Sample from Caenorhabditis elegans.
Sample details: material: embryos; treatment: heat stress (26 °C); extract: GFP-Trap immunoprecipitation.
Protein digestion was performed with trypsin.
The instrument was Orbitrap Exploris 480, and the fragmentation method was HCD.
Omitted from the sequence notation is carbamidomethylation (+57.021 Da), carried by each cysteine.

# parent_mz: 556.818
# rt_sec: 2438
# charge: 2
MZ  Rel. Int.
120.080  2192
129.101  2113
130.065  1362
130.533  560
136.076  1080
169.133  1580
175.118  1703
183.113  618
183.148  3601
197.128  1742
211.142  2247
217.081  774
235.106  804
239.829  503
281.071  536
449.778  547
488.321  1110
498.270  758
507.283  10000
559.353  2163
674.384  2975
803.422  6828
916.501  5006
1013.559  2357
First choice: VPLEDALISR
Probability: 99%
Mods: none; Formula: C49H85N13O16; Theoretical neutral mass: 1111.6237 Da; Matched intensity: 78%; Cleavages seen: 7 of 9; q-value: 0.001; From protein: Sorting nexin-13 (snx-13, Q9U2U6); Protein's organism: Caenorhabditis elegans; Observed mass: 1111.621 Da; Order not fixed by the main ion series: L7-S9
What each peak is:
169.133 a2
175.118 y1
183.148 int PL-CO
197.128 b2
211.142 int PL
488.321 y4
507.283 y9++
559.353 y5
674.384 y6
803.422 y7
916.501 y8
1013.559 y9